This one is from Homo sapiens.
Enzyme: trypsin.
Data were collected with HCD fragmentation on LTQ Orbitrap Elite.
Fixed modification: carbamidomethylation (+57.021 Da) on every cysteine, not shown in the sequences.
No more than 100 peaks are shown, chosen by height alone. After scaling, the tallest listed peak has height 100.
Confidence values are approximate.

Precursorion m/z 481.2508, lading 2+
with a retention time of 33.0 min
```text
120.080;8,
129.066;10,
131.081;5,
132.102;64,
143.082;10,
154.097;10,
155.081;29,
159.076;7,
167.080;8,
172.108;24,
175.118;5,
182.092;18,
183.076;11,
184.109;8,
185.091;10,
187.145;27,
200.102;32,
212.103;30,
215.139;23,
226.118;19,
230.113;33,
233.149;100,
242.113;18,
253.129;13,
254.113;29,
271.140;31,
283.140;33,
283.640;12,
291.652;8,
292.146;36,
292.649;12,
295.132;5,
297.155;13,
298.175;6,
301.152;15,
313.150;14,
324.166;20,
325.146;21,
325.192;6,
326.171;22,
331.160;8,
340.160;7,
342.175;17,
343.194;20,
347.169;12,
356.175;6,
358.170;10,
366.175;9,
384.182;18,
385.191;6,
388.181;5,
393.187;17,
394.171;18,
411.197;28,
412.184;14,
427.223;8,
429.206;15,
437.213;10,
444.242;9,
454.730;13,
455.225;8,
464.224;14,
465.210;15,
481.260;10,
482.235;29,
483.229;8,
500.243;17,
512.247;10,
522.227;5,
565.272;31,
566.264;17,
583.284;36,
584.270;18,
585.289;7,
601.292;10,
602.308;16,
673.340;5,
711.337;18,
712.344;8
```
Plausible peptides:
* QAAASATQTI	99%
Elemental formula: C39H68N12O16
Monoisotopic mass: 960.4876 Da
Explained intensity: 58%
Backbone bonds with an ion: 8 of 9
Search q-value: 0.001
Protein: Talin-1 (TLN1, Q9Y490)
Precursor neutral mass: 960.487 Da
Peptide ends: one end was not made by the enzyme
Residues the ladder does not order: Q1-A2
Labelled peaks: 132.10 [y1] | 233.15 [y2] | 200.10 [b2] | 271.14 [b3] | 342.18 [b4] | 429.21 [b5] | 500.24 [b6] | 601.29 [b7] | 215.14 [y2-H2O] | 343.19 [y3-H2O] | 444.24 [y4-H2O] | 602.31 [y6-H2O] | 673.34 [y7-H2O] | 182.09 [b2-H2O] | 183.08 [b2-NH3] | 253.13 [b3-H2O] | 254.11 [b3-NH3] | 324.17 [b4-H2O] | 325.15 [b4-NH3] | 411.20 [b5-H2O] | 412.18 [b5-NH3] | 583.28 [b7-H2O] | 584.27 [b7-NH3] | 711.34 [b8-H2O] | 172.11 [a2] | 131.08 [int(AS-CO)] | 143.08 [int(AA)] | 159.08 [int(AS)] | 212.10 [int(TQ-H2O)] | 230.11 [int(TQ)] | 283.14 [int(ATQ-H2O)] | 301.15 [int(ATQ)] | 313.15 [int(TQT-H2O)] | 331.16 [int(TQT)] | 388.18 [int(SATQ)] | 712.34 [b8-H2O iso1]